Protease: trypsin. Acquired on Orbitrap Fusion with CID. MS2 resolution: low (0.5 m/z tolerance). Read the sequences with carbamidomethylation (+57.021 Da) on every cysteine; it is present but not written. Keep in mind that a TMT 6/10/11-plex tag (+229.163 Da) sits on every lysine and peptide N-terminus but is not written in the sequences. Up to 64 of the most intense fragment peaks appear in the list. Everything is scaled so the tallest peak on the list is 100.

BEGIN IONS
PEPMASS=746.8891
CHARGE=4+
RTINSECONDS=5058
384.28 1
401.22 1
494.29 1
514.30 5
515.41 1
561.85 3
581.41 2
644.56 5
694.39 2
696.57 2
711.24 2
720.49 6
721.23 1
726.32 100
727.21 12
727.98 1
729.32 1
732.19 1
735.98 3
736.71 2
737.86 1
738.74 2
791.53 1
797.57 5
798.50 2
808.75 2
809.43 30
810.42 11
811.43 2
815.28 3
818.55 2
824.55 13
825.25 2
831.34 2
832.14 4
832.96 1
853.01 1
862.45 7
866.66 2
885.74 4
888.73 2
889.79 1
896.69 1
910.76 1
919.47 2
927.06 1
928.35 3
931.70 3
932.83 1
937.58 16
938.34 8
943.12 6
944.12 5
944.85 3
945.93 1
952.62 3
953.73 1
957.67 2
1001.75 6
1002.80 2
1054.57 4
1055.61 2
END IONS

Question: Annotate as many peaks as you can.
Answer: y4 514.30, y9 1054.57, y14 2+ 797.57, y20 3+ 726.32, b5 809.43, b21 3+ 824.55, b24 3+ 937.58, y4 isotope 515.41, b5 isotope 810.42, y9 isotope 1055.61

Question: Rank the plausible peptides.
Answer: TYSIDGPNASRPQSARPSINEIPER
Conf.: 99%

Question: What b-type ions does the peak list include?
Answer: b5, b21 and b24.

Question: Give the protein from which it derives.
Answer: Erbin (ERBIN, Q96RT1), residues 1131 to 1155.